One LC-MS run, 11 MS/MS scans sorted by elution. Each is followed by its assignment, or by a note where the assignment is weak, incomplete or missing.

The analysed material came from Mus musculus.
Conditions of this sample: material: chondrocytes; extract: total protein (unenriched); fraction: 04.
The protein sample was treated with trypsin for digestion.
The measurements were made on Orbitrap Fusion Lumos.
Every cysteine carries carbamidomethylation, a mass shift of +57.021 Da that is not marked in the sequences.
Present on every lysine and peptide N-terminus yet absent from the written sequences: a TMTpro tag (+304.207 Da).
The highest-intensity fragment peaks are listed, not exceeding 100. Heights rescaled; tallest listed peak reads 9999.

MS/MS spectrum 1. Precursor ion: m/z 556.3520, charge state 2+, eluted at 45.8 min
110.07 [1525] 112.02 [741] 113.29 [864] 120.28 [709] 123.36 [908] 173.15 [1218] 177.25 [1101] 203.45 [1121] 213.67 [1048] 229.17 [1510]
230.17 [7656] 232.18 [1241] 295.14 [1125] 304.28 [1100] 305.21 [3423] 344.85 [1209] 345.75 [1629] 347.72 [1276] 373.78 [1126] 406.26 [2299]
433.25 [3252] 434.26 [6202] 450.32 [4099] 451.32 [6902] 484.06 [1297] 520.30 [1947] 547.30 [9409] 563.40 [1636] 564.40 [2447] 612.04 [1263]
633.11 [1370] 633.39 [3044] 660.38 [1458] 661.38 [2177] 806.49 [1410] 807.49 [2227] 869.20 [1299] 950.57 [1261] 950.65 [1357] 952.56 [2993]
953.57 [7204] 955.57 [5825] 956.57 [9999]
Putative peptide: no reliable match

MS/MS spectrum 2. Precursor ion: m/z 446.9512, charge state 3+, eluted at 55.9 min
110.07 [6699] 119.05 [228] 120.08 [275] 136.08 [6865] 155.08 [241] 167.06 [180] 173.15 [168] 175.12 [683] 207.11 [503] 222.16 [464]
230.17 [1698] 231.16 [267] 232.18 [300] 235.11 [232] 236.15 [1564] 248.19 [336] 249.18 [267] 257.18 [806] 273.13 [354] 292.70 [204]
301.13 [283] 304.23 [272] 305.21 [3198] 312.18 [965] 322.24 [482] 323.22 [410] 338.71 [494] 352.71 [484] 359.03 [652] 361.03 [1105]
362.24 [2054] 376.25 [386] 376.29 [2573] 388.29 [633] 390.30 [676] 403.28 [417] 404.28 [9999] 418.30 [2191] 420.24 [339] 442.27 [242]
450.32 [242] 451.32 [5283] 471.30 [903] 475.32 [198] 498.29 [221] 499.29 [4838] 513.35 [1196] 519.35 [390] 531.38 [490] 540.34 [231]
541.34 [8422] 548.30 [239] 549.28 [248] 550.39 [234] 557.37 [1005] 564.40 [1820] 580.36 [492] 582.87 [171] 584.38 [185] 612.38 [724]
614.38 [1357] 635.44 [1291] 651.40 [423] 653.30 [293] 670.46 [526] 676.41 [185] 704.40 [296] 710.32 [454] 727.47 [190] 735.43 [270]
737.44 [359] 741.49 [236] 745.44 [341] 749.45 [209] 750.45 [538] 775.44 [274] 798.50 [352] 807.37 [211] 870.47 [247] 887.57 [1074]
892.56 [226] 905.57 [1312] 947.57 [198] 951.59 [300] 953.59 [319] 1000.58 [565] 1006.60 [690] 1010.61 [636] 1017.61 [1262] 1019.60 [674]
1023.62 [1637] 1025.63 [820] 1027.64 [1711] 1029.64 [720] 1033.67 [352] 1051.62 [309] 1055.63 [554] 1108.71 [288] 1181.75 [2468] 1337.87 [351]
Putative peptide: no confident match

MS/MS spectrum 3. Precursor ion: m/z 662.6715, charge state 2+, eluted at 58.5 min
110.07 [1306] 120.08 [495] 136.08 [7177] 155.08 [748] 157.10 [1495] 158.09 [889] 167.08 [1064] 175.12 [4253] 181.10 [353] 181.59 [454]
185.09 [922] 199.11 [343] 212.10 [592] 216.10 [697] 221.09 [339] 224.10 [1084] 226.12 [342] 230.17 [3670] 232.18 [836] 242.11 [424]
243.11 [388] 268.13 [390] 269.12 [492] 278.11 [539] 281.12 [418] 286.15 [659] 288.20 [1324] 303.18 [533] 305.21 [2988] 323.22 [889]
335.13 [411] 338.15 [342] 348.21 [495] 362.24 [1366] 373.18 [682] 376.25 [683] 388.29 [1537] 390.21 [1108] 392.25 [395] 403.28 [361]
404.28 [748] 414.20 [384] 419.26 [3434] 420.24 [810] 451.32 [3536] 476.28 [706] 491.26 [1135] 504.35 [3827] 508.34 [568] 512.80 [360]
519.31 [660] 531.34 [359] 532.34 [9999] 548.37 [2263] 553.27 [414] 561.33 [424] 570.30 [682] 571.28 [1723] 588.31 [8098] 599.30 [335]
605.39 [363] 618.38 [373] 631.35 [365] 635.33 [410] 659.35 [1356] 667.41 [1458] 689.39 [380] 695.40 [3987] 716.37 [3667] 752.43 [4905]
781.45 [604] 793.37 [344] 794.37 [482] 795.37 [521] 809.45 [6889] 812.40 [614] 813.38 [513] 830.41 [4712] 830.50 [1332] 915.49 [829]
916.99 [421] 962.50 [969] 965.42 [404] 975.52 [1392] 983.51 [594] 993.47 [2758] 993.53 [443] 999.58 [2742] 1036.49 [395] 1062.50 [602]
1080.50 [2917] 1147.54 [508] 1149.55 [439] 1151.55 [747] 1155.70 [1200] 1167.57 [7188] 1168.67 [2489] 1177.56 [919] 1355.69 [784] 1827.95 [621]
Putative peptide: no reliable match

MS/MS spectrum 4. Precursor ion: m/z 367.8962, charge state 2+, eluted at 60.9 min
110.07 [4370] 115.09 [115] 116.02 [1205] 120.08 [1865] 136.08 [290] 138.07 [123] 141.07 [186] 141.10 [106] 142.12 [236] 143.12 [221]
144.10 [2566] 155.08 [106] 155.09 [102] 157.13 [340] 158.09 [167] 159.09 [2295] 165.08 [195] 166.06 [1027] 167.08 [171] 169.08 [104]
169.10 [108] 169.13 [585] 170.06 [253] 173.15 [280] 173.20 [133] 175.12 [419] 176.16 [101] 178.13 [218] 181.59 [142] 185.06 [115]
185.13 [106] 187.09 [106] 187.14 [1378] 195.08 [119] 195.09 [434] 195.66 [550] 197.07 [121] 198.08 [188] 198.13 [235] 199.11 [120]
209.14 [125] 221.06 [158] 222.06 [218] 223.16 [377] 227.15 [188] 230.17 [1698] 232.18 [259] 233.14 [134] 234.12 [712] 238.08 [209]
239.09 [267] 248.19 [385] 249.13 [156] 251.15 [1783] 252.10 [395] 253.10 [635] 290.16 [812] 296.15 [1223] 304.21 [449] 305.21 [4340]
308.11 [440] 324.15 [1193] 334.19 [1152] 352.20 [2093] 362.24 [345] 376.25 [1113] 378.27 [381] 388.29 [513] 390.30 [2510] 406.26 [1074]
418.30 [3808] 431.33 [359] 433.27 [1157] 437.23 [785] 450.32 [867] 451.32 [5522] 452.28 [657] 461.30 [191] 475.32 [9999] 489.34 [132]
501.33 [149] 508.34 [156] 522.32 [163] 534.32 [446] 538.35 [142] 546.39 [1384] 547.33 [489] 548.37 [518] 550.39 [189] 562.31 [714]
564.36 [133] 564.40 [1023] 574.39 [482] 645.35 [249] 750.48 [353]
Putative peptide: no confident match

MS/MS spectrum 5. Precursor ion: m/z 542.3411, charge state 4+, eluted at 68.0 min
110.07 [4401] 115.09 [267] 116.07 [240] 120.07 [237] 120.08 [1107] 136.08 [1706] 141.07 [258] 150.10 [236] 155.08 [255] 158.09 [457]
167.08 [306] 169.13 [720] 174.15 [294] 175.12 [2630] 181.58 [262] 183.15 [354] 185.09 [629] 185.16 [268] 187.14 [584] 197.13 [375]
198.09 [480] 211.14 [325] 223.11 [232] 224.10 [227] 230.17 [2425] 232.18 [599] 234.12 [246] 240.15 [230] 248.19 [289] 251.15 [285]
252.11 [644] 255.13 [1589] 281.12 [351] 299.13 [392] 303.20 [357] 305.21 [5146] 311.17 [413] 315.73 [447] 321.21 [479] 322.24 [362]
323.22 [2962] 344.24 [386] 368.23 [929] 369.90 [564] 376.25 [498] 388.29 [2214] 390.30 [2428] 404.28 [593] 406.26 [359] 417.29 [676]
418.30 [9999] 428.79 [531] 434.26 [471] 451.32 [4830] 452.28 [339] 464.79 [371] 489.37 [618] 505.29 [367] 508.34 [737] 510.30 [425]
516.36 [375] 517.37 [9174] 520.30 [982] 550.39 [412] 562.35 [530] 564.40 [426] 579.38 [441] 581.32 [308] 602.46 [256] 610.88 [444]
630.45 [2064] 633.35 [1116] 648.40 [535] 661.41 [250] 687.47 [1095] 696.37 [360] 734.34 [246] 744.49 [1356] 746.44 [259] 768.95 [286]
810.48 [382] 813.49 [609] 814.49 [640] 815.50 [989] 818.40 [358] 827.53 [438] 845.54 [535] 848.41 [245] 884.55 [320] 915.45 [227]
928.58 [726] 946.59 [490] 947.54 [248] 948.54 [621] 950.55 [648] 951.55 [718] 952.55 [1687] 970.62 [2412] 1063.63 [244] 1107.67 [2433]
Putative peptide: no reliable match

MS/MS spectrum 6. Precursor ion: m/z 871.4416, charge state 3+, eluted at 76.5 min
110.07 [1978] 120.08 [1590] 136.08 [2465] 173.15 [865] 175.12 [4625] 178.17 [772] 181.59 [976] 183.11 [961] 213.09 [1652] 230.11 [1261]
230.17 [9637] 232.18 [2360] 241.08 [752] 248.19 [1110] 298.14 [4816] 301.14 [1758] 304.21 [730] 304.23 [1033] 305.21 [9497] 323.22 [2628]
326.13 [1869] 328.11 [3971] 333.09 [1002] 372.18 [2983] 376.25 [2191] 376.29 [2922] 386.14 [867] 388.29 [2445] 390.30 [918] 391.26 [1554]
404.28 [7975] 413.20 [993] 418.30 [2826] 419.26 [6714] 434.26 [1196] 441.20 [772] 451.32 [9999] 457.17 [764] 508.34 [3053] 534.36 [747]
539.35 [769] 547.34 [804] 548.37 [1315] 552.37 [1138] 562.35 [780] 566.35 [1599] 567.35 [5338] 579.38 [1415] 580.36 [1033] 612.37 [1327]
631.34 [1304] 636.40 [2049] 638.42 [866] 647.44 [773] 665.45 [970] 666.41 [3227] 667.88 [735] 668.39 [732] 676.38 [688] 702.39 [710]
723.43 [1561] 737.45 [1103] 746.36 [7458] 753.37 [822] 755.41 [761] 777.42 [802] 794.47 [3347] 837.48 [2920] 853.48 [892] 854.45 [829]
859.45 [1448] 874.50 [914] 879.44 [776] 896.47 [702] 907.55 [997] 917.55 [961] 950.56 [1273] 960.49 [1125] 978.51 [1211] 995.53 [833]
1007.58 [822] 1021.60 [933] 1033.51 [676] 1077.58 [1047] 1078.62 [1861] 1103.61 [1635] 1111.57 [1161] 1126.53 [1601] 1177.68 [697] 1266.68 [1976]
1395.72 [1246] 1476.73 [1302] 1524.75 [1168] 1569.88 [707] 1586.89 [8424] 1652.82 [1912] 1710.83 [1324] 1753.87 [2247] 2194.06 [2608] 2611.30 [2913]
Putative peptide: not identified

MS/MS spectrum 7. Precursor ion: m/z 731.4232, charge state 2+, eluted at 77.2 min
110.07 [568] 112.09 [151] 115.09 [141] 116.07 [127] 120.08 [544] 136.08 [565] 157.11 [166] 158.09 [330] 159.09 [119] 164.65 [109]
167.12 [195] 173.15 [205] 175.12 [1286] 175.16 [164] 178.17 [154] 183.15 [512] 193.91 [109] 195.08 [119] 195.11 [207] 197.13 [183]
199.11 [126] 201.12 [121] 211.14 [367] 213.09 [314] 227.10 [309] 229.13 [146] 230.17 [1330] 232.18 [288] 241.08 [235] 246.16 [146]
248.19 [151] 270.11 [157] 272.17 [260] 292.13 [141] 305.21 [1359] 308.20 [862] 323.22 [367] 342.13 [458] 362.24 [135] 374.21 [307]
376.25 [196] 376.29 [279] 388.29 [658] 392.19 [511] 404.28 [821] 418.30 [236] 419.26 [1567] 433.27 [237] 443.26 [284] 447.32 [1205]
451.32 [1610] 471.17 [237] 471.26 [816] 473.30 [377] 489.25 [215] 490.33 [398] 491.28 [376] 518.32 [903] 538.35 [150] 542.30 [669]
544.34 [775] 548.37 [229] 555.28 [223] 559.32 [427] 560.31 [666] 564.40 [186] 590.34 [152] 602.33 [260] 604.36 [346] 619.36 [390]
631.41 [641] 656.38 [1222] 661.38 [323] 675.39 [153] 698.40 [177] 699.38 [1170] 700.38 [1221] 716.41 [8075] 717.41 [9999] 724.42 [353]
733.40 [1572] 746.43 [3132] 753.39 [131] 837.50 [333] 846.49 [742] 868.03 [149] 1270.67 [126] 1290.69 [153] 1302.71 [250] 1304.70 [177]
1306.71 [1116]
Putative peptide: NVIDPPIYAR
Confidence: 90%
Other possibilities: none
Error: +0.4 ppm
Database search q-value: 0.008
What each peak is:
* 112.09 = imm. R-NH3
* 136.08 = imm. Y
* 157.11 = y1-H2O
* 158.09 = y1-NH3
* 175.12 = y1
* 229.13 = y2-NH3
* 246.16 = y2
* 305.21 = intact tag
* 308.20 = int PPI
* 374.21 = int PIY
* 392.19 = y3-NH3
* 419.26 = b1
* 471.26 = int PPIY
* 490.33 = a2
* 518.32 = b2
* 542.30 = int PPIYA
* 602.33 = y5-NH3
* 619.36 = y5
* 631.41 = b3
* 699.38 = y6-NH3
* 716.41 = y6
* 746.43 = b4

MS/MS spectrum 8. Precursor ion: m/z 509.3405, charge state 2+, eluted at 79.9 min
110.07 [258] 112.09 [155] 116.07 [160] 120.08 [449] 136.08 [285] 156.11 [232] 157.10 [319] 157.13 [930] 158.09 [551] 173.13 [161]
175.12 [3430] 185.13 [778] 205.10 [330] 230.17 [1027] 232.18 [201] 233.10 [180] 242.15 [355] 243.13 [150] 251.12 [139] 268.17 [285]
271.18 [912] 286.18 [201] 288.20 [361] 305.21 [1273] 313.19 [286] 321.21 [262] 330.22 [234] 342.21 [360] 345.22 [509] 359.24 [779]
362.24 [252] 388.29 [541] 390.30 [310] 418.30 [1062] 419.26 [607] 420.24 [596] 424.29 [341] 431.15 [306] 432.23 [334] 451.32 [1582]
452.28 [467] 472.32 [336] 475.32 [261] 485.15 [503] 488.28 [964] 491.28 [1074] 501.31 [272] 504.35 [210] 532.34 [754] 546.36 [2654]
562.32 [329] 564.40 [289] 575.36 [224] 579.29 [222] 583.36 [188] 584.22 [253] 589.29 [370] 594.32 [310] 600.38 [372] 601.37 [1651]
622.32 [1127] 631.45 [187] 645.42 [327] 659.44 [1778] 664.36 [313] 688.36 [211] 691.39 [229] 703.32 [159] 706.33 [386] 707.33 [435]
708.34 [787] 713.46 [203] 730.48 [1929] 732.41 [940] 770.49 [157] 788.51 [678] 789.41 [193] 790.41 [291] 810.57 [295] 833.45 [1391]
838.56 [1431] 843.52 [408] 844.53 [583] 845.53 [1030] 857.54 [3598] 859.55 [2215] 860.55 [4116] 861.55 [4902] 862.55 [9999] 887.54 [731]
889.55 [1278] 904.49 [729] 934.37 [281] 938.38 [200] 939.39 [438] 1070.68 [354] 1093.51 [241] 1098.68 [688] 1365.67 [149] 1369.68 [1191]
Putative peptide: LGALAIR
Confidence: 85%
Other possibilities: none
Error: -0.3 ppm
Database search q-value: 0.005
What each peak is:
* 112.09 = imm. R-NH3
* 158.09 = y1-NH3
* 175.12 = y1
* 271.18 = y2-NH3
* 288.20 = y2
* 305.21 = intact tag
* 342.21 = y3-NH3
* 359.24 = y3
* 390.30 = a1
* 418.30 = b1
* 472.32 = y4
* 475.32 = b2
* 546.36 = b3
* 583.36 = y6-NH3
* 600.38 = y6
* 631.45 = a4
* 659.44 = b4
* 730.48 = b5

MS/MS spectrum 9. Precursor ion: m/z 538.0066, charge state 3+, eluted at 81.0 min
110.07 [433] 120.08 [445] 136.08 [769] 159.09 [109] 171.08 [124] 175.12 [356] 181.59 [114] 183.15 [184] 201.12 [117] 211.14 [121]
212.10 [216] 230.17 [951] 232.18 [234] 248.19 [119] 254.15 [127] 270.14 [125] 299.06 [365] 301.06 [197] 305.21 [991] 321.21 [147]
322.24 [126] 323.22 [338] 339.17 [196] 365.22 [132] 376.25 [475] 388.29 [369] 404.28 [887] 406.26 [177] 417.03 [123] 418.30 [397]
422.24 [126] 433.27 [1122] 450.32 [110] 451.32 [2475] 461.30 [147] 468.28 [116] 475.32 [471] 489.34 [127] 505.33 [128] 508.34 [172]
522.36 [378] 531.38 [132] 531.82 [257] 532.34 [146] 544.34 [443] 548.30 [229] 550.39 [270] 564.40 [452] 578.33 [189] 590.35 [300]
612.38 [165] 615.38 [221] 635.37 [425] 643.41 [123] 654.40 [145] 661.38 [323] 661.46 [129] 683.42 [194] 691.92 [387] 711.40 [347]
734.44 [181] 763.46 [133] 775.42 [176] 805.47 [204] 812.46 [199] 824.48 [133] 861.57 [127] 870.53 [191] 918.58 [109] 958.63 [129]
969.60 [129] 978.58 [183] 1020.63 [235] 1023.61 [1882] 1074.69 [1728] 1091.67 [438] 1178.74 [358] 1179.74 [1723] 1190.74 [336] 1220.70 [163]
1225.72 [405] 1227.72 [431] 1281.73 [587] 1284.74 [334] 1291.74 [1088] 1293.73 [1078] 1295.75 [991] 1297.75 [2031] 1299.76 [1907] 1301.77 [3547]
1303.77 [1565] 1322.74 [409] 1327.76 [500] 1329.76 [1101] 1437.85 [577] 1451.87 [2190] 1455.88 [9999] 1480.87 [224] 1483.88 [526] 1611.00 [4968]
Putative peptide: QALTSRTVK
Confidence: 25%
Other possibilities: none
What each peak is:
* 305.21 = intact tag
* 433.27 = b1
* 451.32 = y1
* 531.82 = b7++
* 550.39 = y2
* 805.47 = b5
* 1091.67 = y7-NH3
* 1179.74 = y8

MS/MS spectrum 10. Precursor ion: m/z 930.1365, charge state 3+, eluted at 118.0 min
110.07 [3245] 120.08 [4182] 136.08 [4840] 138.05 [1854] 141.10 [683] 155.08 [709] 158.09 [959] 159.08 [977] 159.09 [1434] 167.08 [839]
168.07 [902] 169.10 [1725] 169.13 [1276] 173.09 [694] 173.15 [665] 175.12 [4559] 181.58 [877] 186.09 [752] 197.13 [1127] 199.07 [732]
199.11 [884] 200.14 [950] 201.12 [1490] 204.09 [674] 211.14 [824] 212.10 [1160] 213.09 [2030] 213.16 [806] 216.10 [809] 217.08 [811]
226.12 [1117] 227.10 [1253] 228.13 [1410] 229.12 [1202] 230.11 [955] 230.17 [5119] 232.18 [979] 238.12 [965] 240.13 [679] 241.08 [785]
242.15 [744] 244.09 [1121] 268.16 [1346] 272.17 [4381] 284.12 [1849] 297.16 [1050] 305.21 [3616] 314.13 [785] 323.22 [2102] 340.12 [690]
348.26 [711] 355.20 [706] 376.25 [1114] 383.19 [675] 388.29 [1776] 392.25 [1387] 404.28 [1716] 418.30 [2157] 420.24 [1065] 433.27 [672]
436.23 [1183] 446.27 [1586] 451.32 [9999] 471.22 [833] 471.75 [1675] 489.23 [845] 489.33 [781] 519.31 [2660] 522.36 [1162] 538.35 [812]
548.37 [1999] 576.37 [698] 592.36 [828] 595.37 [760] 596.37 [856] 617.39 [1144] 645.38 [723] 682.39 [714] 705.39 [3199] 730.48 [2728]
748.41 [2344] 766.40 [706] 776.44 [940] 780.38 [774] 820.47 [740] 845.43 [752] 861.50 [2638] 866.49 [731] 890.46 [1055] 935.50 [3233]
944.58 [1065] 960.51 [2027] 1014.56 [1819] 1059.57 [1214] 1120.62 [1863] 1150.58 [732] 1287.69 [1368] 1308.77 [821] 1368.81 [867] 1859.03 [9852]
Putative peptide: unassigned

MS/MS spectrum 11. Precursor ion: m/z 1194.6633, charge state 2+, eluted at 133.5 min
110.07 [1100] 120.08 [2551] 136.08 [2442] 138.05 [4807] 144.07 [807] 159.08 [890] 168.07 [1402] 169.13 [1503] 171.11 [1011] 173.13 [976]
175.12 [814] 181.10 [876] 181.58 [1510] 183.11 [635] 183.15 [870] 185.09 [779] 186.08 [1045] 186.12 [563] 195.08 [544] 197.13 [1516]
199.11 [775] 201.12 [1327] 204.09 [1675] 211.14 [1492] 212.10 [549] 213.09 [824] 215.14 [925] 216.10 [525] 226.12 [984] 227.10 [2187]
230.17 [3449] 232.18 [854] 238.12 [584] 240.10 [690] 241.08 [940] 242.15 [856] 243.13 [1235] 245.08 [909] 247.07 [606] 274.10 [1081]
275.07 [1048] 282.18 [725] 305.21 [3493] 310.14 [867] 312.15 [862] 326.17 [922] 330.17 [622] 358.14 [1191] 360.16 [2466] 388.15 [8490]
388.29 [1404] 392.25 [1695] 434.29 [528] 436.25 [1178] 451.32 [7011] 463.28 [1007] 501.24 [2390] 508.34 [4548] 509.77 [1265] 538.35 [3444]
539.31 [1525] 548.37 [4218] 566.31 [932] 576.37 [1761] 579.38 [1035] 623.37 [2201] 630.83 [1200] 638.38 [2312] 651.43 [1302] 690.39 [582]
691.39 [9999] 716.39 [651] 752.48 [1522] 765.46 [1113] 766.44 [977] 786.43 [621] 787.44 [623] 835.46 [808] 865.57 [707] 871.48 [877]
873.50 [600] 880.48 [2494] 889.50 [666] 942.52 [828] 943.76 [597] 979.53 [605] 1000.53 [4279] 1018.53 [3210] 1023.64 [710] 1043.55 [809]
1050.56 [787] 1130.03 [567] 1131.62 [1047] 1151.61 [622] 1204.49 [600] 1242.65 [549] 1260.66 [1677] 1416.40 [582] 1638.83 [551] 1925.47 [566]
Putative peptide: unassigned